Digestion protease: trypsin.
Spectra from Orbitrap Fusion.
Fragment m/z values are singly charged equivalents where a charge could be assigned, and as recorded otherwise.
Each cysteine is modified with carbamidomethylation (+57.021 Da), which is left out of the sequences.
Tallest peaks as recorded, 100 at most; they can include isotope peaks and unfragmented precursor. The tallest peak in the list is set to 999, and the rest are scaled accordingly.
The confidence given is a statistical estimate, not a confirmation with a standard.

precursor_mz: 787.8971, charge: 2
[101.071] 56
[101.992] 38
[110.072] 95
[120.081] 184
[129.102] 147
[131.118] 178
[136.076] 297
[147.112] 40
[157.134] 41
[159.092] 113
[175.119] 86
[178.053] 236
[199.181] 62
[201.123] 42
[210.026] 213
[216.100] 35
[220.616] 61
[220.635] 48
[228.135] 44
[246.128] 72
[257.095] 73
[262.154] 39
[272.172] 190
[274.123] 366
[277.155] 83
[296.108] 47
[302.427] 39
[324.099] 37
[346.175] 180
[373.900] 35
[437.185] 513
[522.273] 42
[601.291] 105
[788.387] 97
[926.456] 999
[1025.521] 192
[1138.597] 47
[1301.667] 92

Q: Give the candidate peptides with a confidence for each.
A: LCYIVPLDEAEPR
Reliability: 99%
Could also be: none

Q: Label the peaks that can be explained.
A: 175.119 is y1, 272.172 is y2, 601.291 is y5, 926.456 is y8, 1025.521 is y9, 1138.597 is y10, 1301.667 is y11, 274.123 is b2, 437.185 is b3, 246.128 is a2, 277.155 is int. YI, 296.108 is int. CY-CO, 324.099 is int. CY, 136.076 is Imm-Y

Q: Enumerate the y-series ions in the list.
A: y1, y2, y5, y8, y9, y10 and y11.

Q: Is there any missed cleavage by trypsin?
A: No missed cleavages.

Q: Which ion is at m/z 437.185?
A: The m/z 437.185 peak is b3, meaning the first 3 residues (LCY), charge 1+.